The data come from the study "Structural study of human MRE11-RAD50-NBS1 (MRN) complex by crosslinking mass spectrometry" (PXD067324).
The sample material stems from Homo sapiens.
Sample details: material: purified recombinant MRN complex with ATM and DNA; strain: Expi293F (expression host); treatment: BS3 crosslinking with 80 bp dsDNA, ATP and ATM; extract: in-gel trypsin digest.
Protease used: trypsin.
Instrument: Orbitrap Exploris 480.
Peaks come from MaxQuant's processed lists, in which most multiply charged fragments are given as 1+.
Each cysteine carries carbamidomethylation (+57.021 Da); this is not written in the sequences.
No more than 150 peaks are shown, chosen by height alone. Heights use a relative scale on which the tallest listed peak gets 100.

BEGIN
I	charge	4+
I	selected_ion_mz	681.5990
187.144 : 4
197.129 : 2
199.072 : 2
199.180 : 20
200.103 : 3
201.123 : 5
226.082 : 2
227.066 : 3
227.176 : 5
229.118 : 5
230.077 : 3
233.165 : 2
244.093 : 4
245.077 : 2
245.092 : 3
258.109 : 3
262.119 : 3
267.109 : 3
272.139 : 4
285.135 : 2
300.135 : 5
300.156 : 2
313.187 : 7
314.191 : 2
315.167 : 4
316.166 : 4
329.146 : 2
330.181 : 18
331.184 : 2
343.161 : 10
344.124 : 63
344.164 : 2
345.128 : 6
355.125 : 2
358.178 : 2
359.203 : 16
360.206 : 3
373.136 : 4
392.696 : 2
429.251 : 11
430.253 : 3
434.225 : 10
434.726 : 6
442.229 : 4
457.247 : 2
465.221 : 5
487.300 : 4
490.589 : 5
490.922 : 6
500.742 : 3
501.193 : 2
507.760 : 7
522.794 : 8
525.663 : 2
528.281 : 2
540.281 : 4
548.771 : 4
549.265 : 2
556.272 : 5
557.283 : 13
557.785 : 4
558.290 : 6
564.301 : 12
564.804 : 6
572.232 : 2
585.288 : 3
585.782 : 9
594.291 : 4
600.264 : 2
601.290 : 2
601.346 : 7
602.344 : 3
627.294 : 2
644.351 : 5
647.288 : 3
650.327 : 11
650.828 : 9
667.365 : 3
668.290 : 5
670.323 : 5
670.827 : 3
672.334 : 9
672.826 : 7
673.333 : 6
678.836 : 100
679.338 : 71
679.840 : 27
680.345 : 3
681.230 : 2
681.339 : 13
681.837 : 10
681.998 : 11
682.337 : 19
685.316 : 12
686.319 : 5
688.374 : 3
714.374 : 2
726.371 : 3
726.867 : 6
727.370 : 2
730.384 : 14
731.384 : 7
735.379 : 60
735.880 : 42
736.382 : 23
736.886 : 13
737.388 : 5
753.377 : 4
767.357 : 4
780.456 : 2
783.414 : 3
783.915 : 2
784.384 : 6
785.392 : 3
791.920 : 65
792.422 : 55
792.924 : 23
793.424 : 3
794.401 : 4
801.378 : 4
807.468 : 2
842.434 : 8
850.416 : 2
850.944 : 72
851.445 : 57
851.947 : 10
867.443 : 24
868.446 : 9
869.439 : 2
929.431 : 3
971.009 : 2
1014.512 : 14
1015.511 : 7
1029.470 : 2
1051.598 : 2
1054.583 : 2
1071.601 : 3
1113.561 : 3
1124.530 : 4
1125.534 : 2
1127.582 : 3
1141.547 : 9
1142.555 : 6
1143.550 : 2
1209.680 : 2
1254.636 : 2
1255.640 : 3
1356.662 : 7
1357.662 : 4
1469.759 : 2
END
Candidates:
- LAQENEVD[Dehydrated]FILLGGDLFHENKPSR (85%)
- anything else (15%)
Mods: dehydration on D8 | Chemical formula: C122H187N33O38 | Theoretical neutral mass: 2722.3715 Da | Error: -1.7 ppm | Matched intensity: 63% | Bonds covered: 16 of 23 | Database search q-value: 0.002 | Protein: Double-strand break repair protein MRE11 (MRE11, P49959) | Neutral mass: 2722.367 Da | Order not fixed by the main ion series: L1-Q3, D8-I10, G14-D15, P22-R24
Explained peaks: 359.203 y3; 487.300 y4; 601.346 y5; 730.384 y6; 867.443 y7; 434.225 y7^2; 1014.512 y8; 507.760 y8^2; 564.301 y9^2; 650.327 y11^2; 1356.662 y12; 678.836 y12^2; 1469.759 y13; 735.379 y13^2; 490.589 y13^3; 791.920 y14^2; 528.281 y14^3; 313.187 b3; 442.229 b4; 556.272 b5; 685.316 b6; 784.384 b7; 1141.547 b10; 1254.636 b11; 670.323 y12-NH3^2; 726.371 y13-H2O^2; 726.867 y13-NH3^2; 783.414 y14-NH3^2; 668.290 b6-NH3; 767.357 b7-NH3; 1124.530 b10-NH3; 1113.561 a10; 199.180 internal IL-CO; 200.103 internal AQ; 201.123 internal EV-CO; 226.082 internal EN-H2O; 227.176 internal IL; 229.118 internal EV; 230.077 internal GGD; 244.093 internal EN; 245.092 internal D[Dehydrated]F; 258.109 internal QE; 267.109 internal HE; 285.135 internal FH; 329.146 internal AQE; 343.161 internal NEV; 355.125 internal ENE-H2O; 358.178 internal D[Dehydrated]FI; 373.136 internal ENE; 457.247 internal VD[Dehydrated]FI; 501.193 internal QENE; 314.191 b3+i; 344.164 internal NEV+i; 360.206 y3+i; 434.726 y7^2+i; 490.922 y13^3+i; 564.804 y9^2+i; 602.344 y5+i; 650.828 y11^2+i; 670.827 y12-NH3^2+i; 679.338 y12^2+i; 679.840 y12^2+2i; 680.345 y12^2+3i; 686.319 b6+i; 727.370 y13-NH3^2+i; 731.384 y6+i; 735.880 y13^2+i; 736.382 y13^2+2i; 736.886 y13^2+3i; 783.915 y14-NH3^2+i; 785.392 b7+i; 792.422 y14^2+i; 792.924 y14^2+2i; 793.424 y14^2+3i; 868.446 y7+i; 1015.511 y8+i; 1125.534 b10-NH3+i; 1142.555 b10+i; 1143.550 b10+2i; 1255.640 b11+i; 1357.662 y12+i